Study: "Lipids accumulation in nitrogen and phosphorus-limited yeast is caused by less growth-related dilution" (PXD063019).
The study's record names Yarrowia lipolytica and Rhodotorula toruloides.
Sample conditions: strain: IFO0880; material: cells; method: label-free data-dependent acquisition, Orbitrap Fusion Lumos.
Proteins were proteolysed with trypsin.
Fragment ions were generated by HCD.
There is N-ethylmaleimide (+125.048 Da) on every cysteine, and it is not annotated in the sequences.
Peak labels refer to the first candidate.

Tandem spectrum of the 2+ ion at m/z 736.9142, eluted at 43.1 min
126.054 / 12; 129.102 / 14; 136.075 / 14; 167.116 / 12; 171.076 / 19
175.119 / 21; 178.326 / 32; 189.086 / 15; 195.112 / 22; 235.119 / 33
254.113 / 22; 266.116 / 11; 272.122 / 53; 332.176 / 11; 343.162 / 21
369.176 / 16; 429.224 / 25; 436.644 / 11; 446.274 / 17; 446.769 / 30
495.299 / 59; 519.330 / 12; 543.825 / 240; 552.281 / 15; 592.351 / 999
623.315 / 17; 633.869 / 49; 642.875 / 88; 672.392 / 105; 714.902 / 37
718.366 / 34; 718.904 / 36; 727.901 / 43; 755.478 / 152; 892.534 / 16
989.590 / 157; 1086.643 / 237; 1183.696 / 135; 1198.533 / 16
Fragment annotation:
y1 175.119
y4 446.274
y7 755.478
y8 892.534
y8++ 446.769
y9 989.590
y9++ 495.299
y10 1086.643
y10++ 543.825
y11 1183.696
y11++ 592.351
y12++ 642.875
b2 189.086
y12-H2O++ 633.869
b2-H2O 171.076
b3-H2O 272.122
b4-H2O 369.176
internal PP-CO 167.116
internal PP 195.112
internal PH 235.119
internal PPPH 429.224
Hits:
#1 STTPPPHPLVASLR | firm, 99%
Calculated monoisotopic mass: 1471.8147 Da; Precursor error: -0.6 ppm; Neutral mass: 1471.814 Da; Residues the ladder does not order: S1-T2, P8-V10, A11-L13